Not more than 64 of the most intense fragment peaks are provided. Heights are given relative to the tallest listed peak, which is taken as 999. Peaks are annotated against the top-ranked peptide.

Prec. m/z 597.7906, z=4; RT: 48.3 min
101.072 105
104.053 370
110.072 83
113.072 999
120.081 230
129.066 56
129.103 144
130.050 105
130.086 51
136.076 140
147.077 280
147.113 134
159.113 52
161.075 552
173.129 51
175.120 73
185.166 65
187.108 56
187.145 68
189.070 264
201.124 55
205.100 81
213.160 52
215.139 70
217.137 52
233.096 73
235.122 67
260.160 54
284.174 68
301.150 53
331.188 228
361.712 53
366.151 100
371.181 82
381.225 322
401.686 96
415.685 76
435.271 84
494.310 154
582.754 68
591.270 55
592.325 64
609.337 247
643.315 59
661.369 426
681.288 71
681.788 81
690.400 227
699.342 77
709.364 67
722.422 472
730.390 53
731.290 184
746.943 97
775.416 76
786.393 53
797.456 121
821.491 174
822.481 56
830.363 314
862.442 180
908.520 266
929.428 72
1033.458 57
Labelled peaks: y1 +K at 147.113; y2 +H at 284.174; y3 +P at 381.225; y4 +L at 494.310; y5 +D at 609.337; y6 +L at 722.422; y6^2 at 361.712; y7 +V at 821.491; y8 +S at 908.520; b2 +GM at 189.070; y1-18 at 129.103; y1-17 at 130.086; a2 at 161.075; imm. Q at 101.072; imm. M at 104.053; imm. H at 110.072; imm. Y at 136.076
Call: GMMTTIHSYTNDQSVLDLPHK
Confidence: high
Close rivals: nothing close
PTMs: none
Share of listed intensity explained: 39%
Protein: Glyceraldehyde-3-phosphate dehydrogenase (gap, A0ABT6TRD7)
Protein positions: 173-193
Precursor neutral mass: 2387.133 Da

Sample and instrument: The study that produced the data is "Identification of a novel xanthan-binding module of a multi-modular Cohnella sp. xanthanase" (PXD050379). The sample comes from Cohnella sp. Sample details: strain: 56 VKM B-36720; genome: JAZDQE000000000; material: culture supernatant (secretome); extract: in-gel tryptic digest. Cleavage enzyme: trypsin. MS instrument: Q Exactive HF | fragmentation: HCD.